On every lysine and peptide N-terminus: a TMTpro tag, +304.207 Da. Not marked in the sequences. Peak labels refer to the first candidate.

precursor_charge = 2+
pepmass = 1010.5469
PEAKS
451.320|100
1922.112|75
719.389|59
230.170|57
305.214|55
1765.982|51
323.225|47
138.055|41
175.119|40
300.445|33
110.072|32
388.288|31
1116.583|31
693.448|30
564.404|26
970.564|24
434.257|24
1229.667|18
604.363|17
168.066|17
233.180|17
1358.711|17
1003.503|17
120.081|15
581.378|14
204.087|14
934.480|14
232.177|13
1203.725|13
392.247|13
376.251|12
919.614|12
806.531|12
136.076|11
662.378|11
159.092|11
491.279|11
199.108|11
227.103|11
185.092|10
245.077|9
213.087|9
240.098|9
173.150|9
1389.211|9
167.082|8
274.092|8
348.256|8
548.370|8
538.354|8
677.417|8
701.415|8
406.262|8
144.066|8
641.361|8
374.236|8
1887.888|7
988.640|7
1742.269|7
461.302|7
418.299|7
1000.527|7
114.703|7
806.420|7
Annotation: [(451.320, "y1"), (564.404, "y2"), (693.448, "y3"), (806.531, "y4"), (919.614, "y5"), (434.257, "b1"), (491.279, "b2"), (604.363, "b3"), (719.389, "b4"), (806.420, "b5"), (934.480, "b6"), (988.640, "y6-H3PO4"), (1203.725, "y8-H3PO4"), (1003.503, "b7-H3PO4"), (1116.583, "b8-H3PO4"), (1229.667, "b9-H3PO4"), (1358.711, "b10-H3PO4"), (406.262, "a1"), (305.214, "intact tag")]
Top hit: EGIDSQS(+79.97)LIELK
ID confidence: 0.99
Modifications: phosphorylation on S7
Chemical formula: C73[13C]14H149N16[15N]4O31P
Mass error: +0.3 ppm
Share of listed intensity explained: 38%
Cleavages seen: 11 of 11
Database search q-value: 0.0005
Protein match: Centrosomal protein of 120 kDa (CEP120, Q8N960)
Position in protein: 341-352
Measured neutral mass: 2019.079 Da

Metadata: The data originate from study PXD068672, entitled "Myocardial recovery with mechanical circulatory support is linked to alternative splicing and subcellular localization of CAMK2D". The analysed material came from Homo sapiens. The sample: material: left ventricular myocardium. The protease here was trypsin. The experiment used Q Exactive HF-X as its mass spectrometer. Processing: isotope clusters collapsed and converted to charge 1; other peaks left as measured.